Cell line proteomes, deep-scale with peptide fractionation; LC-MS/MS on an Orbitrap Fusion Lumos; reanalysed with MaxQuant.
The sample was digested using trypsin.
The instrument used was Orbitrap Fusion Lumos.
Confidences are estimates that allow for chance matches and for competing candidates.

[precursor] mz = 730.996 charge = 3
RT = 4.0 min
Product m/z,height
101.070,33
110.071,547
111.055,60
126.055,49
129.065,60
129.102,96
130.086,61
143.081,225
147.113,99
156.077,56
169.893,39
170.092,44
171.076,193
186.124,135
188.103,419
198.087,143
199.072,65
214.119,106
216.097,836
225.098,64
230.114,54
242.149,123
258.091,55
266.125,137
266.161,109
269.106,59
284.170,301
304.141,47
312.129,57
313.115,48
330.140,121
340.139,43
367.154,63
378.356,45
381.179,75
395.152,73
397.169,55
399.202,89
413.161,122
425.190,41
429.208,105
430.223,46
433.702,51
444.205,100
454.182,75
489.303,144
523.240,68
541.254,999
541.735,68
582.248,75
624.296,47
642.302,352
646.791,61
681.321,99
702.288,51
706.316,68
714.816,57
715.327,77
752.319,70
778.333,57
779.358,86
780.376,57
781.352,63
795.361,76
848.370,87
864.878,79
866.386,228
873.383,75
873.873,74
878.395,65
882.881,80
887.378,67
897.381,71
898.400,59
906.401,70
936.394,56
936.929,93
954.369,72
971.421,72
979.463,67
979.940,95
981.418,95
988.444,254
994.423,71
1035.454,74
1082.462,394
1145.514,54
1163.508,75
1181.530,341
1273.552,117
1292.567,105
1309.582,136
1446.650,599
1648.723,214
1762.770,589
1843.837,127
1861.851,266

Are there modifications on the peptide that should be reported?
Yes. To be listed: carbamidomethylation on C17.

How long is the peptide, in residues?
19 residues.

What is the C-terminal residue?
Lysine, K.

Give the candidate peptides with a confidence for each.
NTNVNAMHQVTDSHTPC[Carbamidomethyl]HK - 0.99

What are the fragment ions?
* 147.113 = y1
* 284.170 = y2
* 444.205 = y3
* 541.254 = y4
* 642.302 = y5
* 779.358 = y6
* 866.386 = y7
* 433.702 = y7++
* 981.418 = y8
* 1082.462 = y9
* 541.735 = y9++
* 1181.530 = y10
* 1309.582 = y11
* 1446.650 = y12
* 1648.723 = y14
* 1762.770 = y15
* 1861.851 = y16
* 988.444 = y17++
* 216.097 = b2
* 330.140 = b3
* 429.208 = b4
* 129.102 = y1-H2O
* 130.086 = y1-NH3
* 266.161 = y2-H2O
* 523.240 = y4-H2O
* 624.296 = y5-H2O
* 381.179 = y6-H2O++
* 848.370 = y7-H2O
* 425.190 = y7-NH3++
* 1292.567 = y11-NH3
* 646.791 = y11-NH3++
* 714.816 = y12-H2O++
* 873.383 = y15-NH3++
* 1843.837 = y16-H2O
* 979.940 = y17-NH3++
* 198.087 = b2-H2O
* 199.072 = b2-NH3
* 312.129 = b3-H2O
* 313.115 = b3-NH3
* 188.103 = a2
* 186.124 = int NV-CO
* 214.119 = int NV
* 225.098 = int SH
* 258.091 = int PC[Carbamidomethyl]
* 266.125 = int HQ
* 269.106 = int MH
* 454.182 = int NAMH
* 101.070 = imm. Q
* 110.071 = imm. H

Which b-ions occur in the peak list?
b2, b3 and b4.

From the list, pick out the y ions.
y1, y2, y3, y4, y5, y6, y7, y8, y9, y10, y11, y12, y14, y15, y16 and y17.

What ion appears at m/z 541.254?
m/z 541.254 is due to y4, that is, the last 4 residues (PCHK), charge 1+.

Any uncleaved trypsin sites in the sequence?
Zero missed sites.